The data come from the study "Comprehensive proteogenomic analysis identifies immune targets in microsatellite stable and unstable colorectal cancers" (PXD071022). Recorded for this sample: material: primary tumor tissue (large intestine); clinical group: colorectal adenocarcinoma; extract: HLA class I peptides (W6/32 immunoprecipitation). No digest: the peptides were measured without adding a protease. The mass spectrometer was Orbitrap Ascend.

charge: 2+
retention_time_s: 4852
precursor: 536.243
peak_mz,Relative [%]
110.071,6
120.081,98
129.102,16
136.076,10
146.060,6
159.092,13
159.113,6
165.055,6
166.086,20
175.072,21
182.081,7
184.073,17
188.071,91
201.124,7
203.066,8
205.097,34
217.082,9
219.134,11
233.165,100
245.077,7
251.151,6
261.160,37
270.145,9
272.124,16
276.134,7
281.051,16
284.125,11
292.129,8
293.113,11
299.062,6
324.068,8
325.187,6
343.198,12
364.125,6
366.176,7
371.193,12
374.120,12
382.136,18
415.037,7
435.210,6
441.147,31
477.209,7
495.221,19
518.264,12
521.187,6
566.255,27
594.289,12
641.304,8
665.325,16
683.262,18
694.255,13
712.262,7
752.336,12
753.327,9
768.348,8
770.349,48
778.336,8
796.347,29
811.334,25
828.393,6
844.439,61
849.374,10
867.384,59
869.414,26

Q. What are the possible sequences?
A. DSVEDHLAW - 0.99

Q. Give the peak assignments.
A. imm(H) = 110.071, imm(W) = 159.092, a2 = 175.072, b2 = 203.066, y1 = 205.097, y2 = 276.134, b3-H2O = 284.125, int EDH-H2O = 364.125, int DHL = 366.176, int EDH = 382.136, y7²⁺ = 435.210, int EDHL = 495.221, y5 = 641.304, b6 = 683.262, y6-H2O = 752.336, a7 = 768.348, y6 = 770.349, b7-H2O = 778.336, b7 = 796.347, b8-H2O = 849.374, b8 = 867.384, y7 = 869.414

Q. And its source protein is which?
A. Peroxiredoxin-6 (PRDX6, P30041), residues 74 to 82.

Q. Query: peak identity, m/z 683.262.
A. The peak at m/z 683.262 is b6: the first 6 residues (DSVEDH), charge 1+.

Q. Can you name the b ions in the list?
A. b2, b6, b7 and b8.